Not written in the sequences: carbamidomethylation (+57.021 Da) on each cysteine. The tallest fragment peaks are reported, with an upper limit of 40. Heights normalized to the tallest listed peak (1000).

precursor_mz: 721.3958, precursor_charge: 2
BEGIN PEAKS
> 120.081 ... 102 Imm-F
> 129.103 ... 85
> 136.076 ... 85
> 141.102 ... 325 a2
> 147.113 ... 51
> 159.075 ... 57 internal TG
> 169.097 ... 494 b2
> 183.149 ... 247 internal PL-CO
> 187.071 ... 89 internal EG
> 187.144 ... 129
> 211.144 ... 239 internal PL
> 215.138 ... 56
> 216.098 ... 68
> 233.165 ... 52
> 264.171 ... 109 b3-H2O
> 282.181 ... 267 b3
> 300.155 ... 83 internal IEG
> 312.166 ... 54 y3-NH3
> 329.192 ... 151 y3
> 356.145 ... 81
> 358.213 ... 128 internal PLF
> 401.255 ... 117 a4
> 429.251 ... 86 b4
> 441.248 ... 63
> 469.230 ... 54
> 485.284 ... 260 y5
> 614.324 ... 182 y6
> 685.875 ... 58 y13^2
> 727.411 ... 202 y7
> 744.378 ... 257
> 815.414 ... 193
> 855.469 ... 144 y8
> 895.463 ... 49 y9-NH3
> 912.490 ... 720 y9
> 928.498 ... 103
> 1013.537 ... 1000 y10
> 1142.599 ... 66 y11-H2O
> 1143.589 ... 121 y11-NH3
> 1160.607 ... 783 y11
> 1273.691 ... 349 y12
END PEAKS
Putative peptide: APLFTGQIEGVGPR
Certainty: confident, 99%
Modifications: none
Molecular formula: C65H104N18O19
Calculated mass: 1440.7725 Da
Precursor mass error: +3.1 ppm
Explained intensity: 84%
Bonds covered: 10 of 13
Protein: tRNA uridine 5-carboxymethylaminomethyl modification enzyme MnmG (gidA, A0AAI8MMJ9)
Species: Helicobacter cinaedi
Neutral mass: 1440.777 Da

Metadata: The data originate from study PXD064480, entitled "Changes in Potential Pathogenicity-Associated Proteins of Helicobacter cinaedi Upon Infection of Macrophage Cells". Source species: Helicobacter cinaedi CCUG 18818 = ATCC BAA-847. Experimental condition: strain: ATCC BAA-847. Proteolysis: trypsin. The mass spectrometer was Q Exactive HF.